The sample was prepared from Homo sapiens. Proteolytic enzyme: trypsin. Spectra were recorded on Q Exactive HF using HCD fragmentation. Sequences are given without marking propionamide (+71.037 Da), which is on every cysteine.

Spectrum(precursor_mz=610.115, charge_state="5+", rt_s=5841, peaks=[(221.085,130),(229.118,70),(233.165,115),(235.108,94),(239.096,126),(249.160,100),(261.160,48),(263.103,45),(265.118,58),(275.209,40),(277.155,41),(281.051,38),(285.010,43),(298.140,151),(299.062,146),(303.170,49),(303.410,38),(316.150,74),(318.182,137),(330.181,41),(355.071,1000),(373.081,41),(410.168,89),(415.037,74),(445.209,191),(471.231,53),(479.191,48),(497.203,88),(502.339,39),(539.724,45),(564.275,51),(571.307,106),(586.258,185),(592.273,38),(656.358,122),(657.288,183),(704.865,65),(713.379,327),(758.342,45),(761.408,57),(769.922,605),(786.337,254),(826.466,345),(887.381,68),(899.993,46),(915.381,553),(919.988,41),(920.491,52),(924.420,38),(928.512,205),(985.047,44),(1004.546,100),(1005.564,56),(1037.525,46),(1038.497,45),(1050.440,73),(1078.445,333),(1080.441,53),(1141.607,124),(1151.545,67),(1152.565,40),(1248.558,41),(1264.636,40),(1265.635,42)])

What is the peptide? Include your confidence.
GRQEDAEEYLGFILNGLHEEMLNLKK [secure, 99%]

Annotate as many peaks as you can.
233.165 [int(FI-CO)] | 249.160 [int(YL-CO)] | 261.160 [int(FI)] | 275.209 [y2] | 277.155 [int(YL)] | 318.182 [int(LGF)] | 471.231 [b4] | 502.339 [y4] | 539.724 [b9 2+] | 571.307 [y9 2+] | 586.258 [b5] | 656.358 [y11 2+] | 657.288 [b6] | 704.865 [y12-NH3 2+] | 713.379 [y12 2+] | 758.342 [a7] | 761.408 [y13-NH3 2+] | 769.922 [y13 2+] | 786.337 [b7] | 826.466 [y14 2+] | 887.381 [a8] | 899.993 [y15 2+] | 915.381 [b8] | 919.988 [y16-NH3 2+] | 920.491 [y16-NH3 2+ M+1] | 928.512 [y16 2+] | 985.047 [y17 2+] | 1004.546 [y8] | 1078.445 [b9] | 1141.607 [y9] | 1248.558 [b11]

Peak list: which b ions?
b4, b5, b6, b7, b8, b9 and b11.

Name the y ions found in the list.
y2, y4, y8, y9, y11, y12, y13, y14, y15, y16 and y17.

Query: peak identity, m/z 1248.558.
The signal at m/z 1248.558 corresponds to b11, namely the first 11 residues (GRQEDAEEYLG), charge 1+.